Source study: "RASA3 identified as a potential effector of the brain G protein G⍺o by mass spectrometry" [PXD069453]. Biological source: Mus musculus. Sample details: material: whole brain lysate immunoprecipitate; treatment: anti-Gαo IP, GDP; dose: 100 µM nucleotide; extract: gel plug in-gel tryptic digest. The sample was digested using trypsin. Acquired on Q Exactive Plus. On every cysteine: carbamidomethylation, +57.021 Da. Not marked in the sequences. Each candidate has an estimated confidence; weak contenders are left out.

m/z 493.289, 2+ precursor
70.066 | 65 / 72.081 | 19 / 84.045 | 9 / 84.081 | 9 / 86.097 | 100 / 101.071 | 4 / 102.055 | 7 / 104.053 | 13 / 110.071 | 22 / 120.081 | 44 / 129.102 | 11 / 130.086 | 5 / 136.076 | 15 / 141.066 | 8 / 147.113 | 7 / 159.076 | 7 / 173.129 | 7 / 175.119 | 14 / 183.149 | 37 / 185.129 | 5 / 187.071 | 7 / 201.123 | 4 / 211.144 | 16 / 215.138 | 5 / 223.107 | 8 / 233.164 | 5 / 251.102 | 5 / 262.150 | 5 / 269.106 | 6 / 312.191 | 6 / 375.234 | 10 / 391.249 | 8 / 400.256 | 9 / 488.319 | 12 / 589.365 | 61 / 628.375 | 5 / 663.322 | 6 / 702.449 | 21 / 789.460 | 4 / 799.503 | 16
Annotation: 175.119 = y1 +R; 262.150 = y2 +S; 375.234 = y3 +L; 488.319 = y4 +I; 589.365 = y5 +T; 702.449 = y6 +L; 799.503 = y7 +P; 400.256 = y7(2+); 187.071 = b2 +AD; 391.249 = y7-18(2+); 159.076 = a2; 173.129 = internal LS-28; 183.149 = internal PL-28; 201.123 = internal LS; 211.144 = internal PL; 215.138 = internal LT; 312.191 = internal PLT; 70.066 = imm. P; 86.097 = imm. L/I
Interpretation: ADPLTILSR [confident]
Explained intensity: 66%; Bonds covered: 7 of 8; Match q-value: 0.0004; Protein: Pannexin-2 (Panx2, Q6IMP4); Protein positions: 611-619; Precursor neutral mass: 984.563 Da; Residues the ladder does not order: A1-D2